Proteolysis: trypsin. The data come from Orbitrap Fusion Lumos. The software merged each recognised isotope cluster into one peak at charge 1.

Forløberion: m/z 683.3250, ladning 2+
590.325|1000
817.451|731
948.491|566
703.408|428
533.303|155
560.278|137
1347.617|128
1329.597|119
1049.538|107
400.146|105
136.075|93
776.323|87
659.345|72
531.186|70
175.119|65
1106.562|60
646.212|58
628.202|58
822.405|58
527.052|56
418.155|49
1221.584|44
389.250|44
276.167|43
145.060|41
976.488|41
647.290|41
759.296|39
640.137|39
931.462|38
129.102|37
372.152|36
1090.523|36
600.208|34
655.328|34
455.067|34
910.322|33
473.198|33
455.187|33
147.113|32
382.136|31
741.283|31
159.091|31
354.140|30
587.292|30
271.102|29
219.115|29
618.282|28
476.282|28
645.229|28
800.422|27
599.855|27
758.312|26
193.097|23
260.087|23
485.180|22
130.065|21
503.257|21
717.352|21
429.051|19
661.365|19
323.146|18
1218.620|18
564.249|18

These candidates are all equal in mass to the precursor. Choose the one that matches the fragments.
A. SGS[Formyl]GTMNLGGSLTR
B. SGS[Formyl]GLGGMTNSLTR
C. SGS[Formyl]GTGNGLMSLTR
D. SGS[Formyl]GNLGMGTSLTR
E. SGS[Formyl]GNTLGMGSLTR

Chosen: A (SGS[Formyl]GTMNLGGSLTR). The counts of b and y ions that match are 16 for A, 12 for B, 11 for C, 10 for D and 10 for E.

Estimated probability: 90%
Matched peaks: 145.060: b2, 175.119: y1, 260.087: b3, 276.167: y2, 389.250: y3, 400.146: b5-H2O, 418.155: b5, 476.282: y4, 531.186: b6-H2O, 533.303: y5, 590.325: y6, 645.229: b7-H2O, 646.212: b7-NH3, 703.408: y7, 758.312: b8-H2O, 759.296: b8-NH3, 776.323: b8, 800.422: y8-NH3, 817.451: y8, 931.462: y9-NH3, 948.491: y9, 1049.538: y10, 1106.562: y11, 1221.584: y12